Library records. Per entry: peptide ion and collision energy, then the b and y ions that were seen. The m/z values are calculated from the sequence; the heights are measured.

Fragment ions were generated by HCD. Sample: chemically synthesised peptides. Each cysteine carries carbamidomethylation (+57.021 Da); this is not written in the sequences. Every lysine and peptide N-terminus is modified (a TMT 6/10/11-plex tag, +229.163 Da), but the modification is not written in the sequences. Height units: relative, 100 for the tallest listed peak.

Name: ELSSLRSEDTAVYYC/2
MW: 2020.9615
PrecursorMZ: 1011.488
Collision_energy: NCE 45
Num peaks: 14
179.048 100 y_1+
342.112 29 y_2+
359.213 71 b_1+
472.297 29 b_2+
559.329 31 b_3+
566.314 9 b_8++
623.827 91 b_9++
646.361 52 b_4+
674.351 16 b_10++
709.870 10 b_11++
759.445 21 b_5+
915.546 4 b_6+
1131.621 6 b_8+
1246.648 13 b_9+

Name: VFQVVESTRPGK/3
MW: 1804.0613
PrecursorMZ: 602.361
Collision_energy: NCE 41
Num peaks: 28
265.679 11 y_3++
329.239 43 b_1+
343.729 4 y_4++
376.276 41 y_1+
394.253 3 y_5++
433.297 18 y_2+
437.769 29 y_6++
476.307 28 b_2+
502.290 3 y_7++
530.350 100 y_3+
551.825 7 y_8++
601.359 8 y_9++
604.366 65 b_3+
638.367 11 b_9++
665.388 13 y_10++
703.434 46 b_4+
738.922 42 y_11++
787.499 2 y_5+
802.502 19 b_5+
874.531 8 y_6+
931.545 14 b_6+
1003.573 12 y_7+
1018.577 6 b_7+
1102.642 19 y_8+
1201.710 10 y_9+
1275.726 2 b_9+
1329.769 4 y_10+
1476.837 5 y_11+

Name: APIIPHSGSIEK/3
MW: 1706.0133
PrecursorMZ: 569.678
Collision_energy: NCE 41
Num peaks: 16
301.207 45 b_1+
376.276 34 y_1+
398.260 20 b_2+
429.774 2 b_6++
493.777 3 y_7++
505.318 23 y_2+
511.344 100 b_3+
542.303 2 y_8++
545.316 2 b_9++
618.402 7 y_3+
624.428 86 b_4+
705.434 8 y_4+
762.456 21 y_5+
849.488 41 y_6+
986.547 5 y_7+
1083.600 5 y_8+

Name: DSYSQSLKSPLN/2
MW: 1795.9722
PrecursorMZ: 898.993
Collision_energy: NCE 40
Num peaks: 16
133.061 6 y_1+
246.145 5 y_2+
343.198 8 y_3+
345.197 100 b_1+
430.230 4 y_4+
432.229 35 b_2+
595.292 25 b_3+
682.325 20 b_4+
684.382 22 b_8++
727.898 13 b_9++
776.425 3 b_10++
787.488 5 y_5+
810.383 26 b_5+
832.967 3 b_11++
897.415 29 b_6+
1010.499 13 b_7+

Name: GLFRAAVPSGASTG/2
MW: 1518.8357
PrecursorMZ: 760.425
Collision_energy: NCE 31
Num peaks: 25
177.087 19 y_2+
264.119 8 y_3+
287.192 5 b_1+
400.276 6 b_2+
472.798 31 b_7++
521.324 15 b_8++
547.344 4 b_3+
564.840 8 b_9++
576.262 78 y_7+
593.351 25 b_10++
628.869 65 b_11++
672.385 100 b_12++
675.331 6 y_8+
703.445 6 b_4+
722.909 61 b_13++
774.482 3 b_5+
845.519 12 b_6+
944.588 64 b_7+
973.506 4 y_11+
1120.575 5 y_12+
1128.673 6 b_9+
1185.694 6 b_10+
1233.659 3 y_13+
1256.731 13 b_11+
1343.763 6 b_12+

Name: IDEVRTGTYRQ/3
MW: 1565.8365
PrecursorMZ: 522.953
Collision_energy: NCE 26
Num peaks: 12
147.076 4 y_1+
421.750 5 b_5++
458.281 18 b_2+
490.767 100 y_8++
551.309 4 b_8++
555.289 23 y_9++
587.324 54 b_3+
624.310 3 y_5+
632.840 6 b_9++
686.392 3 b_4+
710.891 2 b_10++
725.358 8 y_6+

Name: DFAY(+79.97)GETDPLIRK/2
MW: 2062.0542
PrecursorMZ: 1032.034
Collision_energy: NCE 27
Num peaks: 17
345.197 21 b_1+
376.276 11 y_1+
492.266 6 b_2+
532.377 4 y_2+
563.303 5 b_3+
645.461 1 y_3+
806.332 4 b_4+
844.400 2 b_12++
855.598 100 y_5+
859.939 15 y_12++
970.625 2 y_6+
1071.672 3 y_7+
1093.444 2 b_7+
1208.471 57 b_8+
1257.736 2 y_9+
1418.608 1 b_10+
1718.872 2 y_12+

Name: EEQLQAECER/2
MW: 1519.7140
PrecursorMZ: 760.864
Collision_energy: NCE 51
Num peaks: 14
175.119 76 y_1+
304.162 11 y_2+
359.213 61 b_1+
464.192 19 y_3+
488.255 83 b_2+
593.235 4 y_4+
616.314 100 b_3+
664.272 5 y_5+
729.398 21 b_4+
792.331 2 y_6+
857.457 9 b_5+
905.415 2 y_7+
928.494 1 b_6+
1033.473 1 y_8+

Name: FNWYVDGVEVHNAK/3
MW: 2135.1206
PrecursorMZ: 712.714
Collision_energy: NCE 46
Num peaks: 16
349.711 18 y_4++
376.276 85 y_1+
377.239 40 b_1+
447.313 81 y_2+
491.282 100 b_2+
561.356 95 y_3+
677.361 90 b_3+
698.415 23 y_4+
797.483 4 y_5+
840.424 51 b_4+
926.526 3 y_6+
939.493 12 b_5+
1054.520 22 b_6+
1111.541 22 b_7+
1210.609 3 b_8+
1339.652 2 b_9+

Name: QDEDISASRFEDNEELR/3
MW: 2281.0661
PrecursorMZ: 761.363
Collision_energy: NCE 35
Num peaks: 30
120.081 9 F immonium
175.119 55 y_1+
288.203 75 y_2+
358.229 13 b_1+
417.246 14 y_3+
473.256 28 b_2+
546.288 4 y_4+
602.298 15 b_3+
616.309 8 b_9++
660.331 59 y_5+
717.325 100 b_4+
726.839 5 y_12++
754.365 8 b_11++
775.358 22 y_6+
783.381 49 y_13++
811.878 43 b_12++
830.409 17 b_5+
840.895 5 y_14++
868.900 14 b_13++
904.401 15 y_7+
905.416 20 y_15++
917.441 12 b_6+
933.421 17 b_14++
962.930 6 y_16++
988.478 7 b_7+
997.943 27 b_15++
1051.469 27 y_8+
1054.484 11 b_16++
1075.510 4 b_8+
1365.639 4 y_11+

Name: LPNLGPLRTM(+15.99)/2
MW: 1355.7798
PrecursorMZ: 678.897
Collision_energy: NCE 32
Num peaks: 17
166.053 2 y_1+
267.101 5 y_2+
343.254 100 b_1+
440.307 1 b_2+
507.774 6 y_9++
545.850 14 b_8++
554.350 18 b_3+
596.374 9 b_9++
633.339 4 y_5+
667.434 12 b_4+
690.360 9 y_6+
724.456 17 b_5+
803.444 4 y_7+
821.508 2 b_6+
917.487 3 y_8+
934.592 6 b_7+
1014.540 78 y_9+